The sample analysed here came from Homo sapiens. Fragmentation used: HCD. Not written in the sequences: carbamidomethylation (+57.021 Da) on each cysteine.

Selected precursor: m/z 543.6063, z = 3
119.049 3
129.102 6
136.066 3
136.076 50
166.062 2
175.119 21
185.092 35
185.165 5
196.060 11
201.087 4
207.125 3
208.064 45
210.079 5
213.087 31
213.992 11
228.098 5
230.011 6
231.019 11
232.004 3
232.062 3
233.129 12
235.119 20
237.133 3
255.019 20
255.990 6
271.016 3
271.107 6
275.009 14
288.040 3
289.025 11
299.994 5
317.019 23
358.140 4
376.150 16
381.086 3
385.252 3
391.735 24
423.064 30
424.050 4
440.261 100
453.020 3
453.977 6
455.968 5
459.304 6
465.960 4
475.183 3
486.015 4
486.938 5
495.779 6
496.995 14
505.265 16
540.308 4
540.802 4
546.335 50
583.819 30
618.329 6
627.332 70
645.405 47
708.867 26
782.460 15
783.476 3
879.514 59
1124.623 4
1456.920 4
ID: DPYSSAEPHVSGVKR (confidence 99%)
PTMs: none | Calculated monoisotopic mass: 1627.7954 Da | Precursor mass error: +1.0 ppm | Cleavages seen: 10 of 14 | From protein: Transcription intermediary factor 1-beta (TRIM28, Q13263) | Position in protein: 456-470 | Species: Homo sapiens
Ion assignments: y1 175.119, y4 459.304, y5 546.335, y6 645.405, y7 782.460, y7²⁺ 391.735, y8 879.514, y8²⁺ 440.261, y11²⁺ 583.819, y12²⁺ 627.332, y13²⁺ 708.867, y14³⁺ 505.265, b2 213.087, b3 376.150, y3-NH3 385.252, y9-H2O²⁺ 495.779, y12-H2O²⁺ 618.329, b3-H2O 358.140, a2 185.092, int AE 201.087, int PH-CO 207.125, int PH 235.119, int HV 237.133, Imm-Y 136.076